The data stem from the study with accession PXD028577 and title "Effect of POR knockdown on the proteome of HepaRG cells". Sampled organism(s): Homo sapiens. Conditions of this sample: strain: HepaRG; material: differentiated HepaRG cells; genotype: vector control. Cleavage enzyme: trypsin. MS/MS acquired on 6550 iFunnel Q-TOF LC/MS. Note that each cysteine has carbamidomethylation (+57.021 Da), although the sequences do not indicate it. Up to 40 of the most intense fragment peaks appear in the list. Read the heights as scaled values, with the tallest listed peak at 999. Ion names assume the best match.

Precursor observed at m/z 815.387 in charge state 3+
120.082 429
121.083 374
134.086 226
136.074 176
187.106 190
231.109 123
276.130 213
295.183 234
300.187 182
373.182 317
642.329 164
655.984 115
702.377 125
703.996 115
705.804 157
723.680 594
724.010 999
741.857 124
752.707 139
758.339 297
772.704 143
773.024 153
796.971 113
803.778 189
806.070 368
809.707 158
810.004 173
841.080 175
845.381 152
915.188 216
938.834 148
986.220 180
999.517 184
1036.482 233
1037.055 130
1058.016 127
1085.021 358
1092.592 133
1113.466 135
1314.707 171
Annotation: nothing assigned
Putative IDs: unidentified
Neutral mass: 2443.139 Da